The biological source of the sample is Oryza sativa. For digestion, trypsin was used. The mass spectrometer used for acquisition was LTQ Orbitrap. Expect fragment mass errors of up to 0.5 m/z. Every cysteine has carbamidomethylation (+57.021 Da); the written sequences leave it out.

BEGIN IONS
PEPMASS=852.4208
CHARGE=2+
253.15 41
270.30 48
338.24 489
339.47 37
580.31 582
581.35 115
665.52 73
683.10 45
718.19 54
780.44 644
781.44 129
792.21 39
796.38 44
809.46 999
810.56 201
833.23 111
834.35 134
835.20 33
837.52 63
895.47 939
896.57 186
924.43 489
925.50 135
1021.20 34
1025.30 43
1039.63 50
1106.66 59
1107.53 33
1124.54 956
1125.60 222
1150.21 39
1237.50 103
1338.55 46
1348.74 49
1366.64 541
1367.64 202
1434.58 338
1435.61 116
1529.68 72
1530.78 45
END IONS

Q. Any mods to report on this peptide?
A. None to report.

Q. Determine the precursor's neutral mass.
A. 1702.827 Da; that is (m/z − 1.00728) times 2.

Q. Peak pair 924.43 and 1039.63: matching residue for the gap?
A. The observed gap, 115.20, agrees with the residue mass of aspartate (D), 115.03.

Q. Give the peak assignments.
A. y2 +YR at 338.24, y4 +IE at 580.31, y7 +GGD at 809.46, y8 +D at 924.43, y9 +D at 1039.63, y13 at 1434.58, y14 2+ +R at 796.38, b2 +IR at 270.30, b6 at 665.52, b7 +D at 780.44, b8 +D at 895.47, b11 +GGD at 1124.54, b12 +I at 1237.50, b13 +E at 1366.64, b14 +Y at 1529.68, y7-NH3 at 792.21, b2-NH3 at 253.15, b11-H2O at 1106.66, b13-H2O at 1348.74, y4 isotope at 581.35, b7 isotope at 781.44, y7 isotope at 810.56, b8 isotope at 896.57, y8 isotope at 925.50, b11 isotope at 1125.60, b13 isotope at 1367.64, y13 isotope at 1435.61, b14 isotope at 1530.78

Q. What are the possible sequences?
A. IRPAVQDDGGDIEYR, secure